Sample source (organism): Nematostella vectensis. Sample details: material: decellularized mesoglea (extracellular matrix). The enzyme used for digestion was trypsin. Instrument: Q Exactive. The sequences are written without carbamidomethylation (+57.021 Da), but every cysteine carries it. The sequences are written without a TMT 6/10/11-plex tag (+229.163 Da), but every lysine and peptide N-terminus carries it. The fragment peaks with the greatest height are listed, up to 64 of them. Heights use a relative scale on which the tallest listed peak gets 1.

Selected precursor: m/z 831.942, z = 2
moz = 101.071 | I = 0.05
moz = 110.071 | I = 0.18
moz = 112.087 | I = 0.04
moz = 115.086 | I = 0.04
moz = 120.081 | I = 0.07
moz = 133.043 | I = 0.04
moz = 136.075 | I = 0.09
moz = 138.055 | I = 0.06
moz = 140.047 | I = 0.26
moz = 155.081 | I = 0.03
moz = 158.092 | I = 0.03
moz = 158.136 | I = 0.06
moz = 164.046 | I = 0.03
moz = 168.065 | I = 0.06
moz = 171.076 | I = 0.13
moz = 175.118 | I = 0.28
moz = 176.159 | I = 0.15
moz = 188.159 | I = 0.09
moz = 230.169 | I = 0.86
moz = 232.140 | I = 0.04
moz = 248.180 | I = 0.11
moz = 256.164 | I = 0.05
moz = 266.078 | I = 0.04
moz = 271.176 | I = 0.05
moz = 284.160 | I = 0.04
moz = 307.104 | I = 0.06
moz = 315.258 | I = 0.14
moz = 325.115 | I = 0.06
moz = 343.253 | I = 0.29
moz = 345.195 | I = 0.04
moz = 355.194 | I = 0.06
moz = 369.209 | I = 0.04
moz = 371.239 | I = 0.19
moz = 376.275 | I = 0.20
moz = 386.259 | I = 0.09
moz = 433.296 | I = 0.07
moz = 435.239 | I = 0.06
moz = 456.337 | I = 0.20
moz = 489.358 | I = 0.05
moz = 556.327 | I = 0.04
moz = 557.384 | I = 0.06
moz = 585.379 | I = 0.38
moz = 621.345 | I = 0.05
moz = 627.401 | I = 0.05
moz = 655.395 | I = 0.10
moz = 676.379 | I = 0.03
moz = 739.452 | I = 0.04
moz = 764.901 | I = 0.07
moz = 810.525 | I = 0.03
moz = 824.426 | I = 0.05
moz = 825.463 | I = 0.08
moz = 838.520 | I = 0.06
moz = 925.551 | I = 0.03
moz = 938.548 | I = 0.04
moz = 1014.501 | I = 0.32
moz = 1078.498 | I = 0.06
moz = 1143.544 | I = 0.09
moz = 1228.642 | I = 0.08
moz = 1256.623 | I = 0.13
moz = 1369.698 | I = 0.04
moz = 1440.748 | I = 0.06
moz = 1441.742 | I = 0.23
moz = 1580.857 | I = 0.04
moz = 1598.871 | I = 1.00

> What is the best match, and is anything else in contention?
- LLEPGVSMGDM(ox)LR	near certain

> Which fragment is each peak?
175.118,y1 +R
435.239,y3 +M(ox)L
1078.498,y10
343.253,b1 +L
456.337,b2 +L
585.379,b3 +E
739.452,b5 +PG
838.520,b6 +V
925.551,b7 +S
1228.642,b10 +MGD
158.092,y1-NH3
271.176,y2-NH3
371.239,y3-CH4SO
1014.501,y10-CH4SO
1143.544,y11-CH4SO
1256.623,y12-CH4SO
315.258,a1
557.384,a3
810.525,a6
112.087,R-NH3 immonium
230.169,whole tag